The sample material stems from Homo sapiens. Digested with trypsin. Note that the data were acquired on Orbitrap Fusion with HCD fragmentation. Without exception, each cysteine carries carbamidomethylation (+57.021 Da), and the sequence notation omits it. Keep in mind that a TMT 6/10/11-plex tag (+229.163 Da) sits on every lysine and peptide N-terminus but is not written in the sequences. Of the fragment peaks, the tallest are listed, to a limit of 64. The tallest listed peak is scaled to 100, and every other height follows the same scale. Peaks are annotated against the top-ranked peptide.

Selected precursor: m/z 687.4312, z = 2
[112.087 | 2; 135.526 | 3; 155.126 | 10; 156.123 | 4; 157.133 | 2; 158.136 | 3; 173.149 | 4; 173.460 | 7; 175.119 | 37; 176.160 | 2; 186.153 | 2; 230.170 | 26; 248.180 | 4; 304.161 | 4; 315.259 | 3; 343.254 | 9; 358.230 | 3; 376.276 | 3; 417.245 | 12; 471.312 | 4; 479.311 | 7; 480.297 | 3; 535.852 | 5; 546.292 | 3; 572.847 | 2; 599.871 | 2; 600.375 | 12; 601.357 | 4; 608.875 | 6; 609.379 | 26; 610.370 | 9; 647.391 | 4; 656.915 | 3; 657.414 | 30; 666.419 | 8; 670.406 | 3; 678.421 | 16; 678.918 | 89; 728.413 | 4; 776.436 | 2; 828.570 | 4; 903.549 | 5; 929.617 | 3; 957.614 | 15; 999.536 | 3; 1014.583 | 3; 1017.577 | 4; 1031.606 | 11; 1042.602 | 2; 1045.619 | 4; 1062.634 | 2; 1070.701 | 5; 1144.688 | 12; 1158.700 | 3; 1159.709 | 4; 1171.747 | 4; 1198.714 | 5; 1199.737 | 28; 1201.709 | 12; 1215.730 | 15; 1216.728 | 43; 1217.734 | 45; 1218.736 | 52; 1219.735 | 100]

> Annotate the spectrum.
y1 +R	175.12
y2 +E	304.16
y3 +I	417.25
y4 +E	546.29
y5 +K	903.55
y6 +Q	1031.61
b1 +L	343.25
b2 +Q	471.31
b3 +K	828.57
b4 +E	957.61
b4²⁺	479.31
b5 +I	1070.70
b5²⁺	535.85
b6 +E	1199.74
b6²⁺	600.38
y6-NH3	1014.58
a1	315.26
a4	929.62
a6	1171.75
precursor-H2O²⁺	678.42
precursor-NH3²⁺	678.92
imm(R-NH3)	112.09
tag ion	230.17

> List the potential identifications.
* LQKEIER, 90%
* IQKELER, 5%
Mass alone cannot separate the I and L versions.

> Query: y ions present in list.
y1, y2, y3, y4, y5 and y6.

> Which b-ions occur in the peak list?
b1, b2, b3, b4, b5 and b6.

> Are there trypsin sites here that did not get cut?
1 skipped, after K3.

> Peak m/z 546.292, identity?
Assignment for m/z 546.292: y4, i.e. the last 4 residues (EIER), charge 1+.